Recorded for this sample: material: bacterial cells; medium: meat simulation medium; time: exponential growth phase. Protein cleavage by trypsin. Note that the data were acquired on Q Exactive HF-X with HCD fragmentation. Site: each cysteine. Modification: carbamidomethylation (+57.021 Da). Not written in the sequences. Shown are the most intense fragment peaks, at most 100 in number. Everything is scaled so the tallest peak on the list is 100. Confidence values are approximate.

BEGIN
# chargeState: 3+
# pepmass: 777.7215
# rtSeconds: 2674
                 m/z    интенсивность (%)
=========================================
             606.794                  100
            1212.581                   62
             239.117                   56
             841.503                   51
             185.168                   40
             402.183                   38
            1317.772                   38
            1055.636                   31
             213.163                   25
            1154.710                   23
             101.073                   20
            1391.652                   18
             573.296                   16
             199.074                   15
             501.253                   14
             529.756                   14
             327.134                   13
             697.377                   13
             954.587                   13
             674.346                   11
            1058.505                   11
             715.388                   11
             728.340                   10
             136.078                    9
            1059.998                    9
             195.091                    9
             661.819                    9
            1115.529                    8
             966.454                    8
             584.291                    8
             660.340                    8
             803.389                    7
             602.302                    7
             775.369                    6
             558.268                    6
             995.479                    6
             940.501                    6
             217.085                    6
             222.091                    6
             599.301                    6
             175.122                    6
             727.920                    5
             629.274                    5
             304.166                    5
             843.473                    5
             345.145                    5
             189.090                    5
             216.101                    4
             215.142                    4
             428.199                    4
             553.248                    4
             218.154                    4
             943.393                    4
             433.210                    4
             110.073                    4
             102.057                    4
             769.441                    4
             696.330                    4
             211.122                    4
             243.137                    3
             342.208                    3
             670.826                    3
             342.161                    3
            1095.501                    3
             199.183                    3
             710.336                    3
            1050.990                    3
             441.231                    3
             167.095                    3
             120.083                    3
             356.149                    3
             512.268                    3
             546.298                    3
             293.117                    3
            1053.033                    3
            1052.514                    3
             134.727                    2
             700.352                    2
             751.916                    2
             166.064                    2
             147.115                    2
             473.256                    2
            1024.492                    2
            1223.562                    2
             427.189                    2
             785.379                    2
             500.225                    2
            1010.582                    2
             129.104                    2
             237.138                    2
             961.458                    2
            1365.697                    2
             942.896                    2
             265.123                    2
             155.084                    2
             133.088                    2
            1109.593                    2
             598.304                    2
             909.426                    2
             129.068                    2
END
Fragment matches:
185.168	a2
213.163	b2
1391.652	y13
573.296	y5
674.346	y6
136.078	Y immonium
1059.998	y20++
966.454	y8
803.389	y7
995.479	y19++
940.501	b9
218.154	y2
110.073	H immonium
102.057	E immonium
696.330	y13++
342.208	b3
1095.501	y9
1050.990	y20-H2O++
120.083	F immonium
147.115	y1
1223.562	y11
785.379	y7-H2O
129.104	y1-H2O
1365.697	b14
Peptide candidates:
1. VLESAGFHVPAGAEYETPEEAK (0.99)
PTMs: none
Calculated mass: 2330.1067 Da
Precursor mass error: +15.4 ppm
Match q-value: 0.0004
From protein: Glutathione biosynthesis bifunctional protein GshAB (gshAB, A0AAW8R9R6)
Position in protein: 496-517
Organism: Carnobacterium divergens
Precursor neutral mass: 2330.143 Da
Order taken from the database: V1-L2, S4-V9, P10-A11, G12-A13, P18-E20
Looks chimeric with: THYVTLPSQIIQR (2+, m/z 778.44): y1 175.122, b2 239.117, b3 402.183, b4 501.253, b5 602.302, b6 715.388, y7 841.503, y8 954.587, y9 1055.636, y10 1154.710, y11 1317.772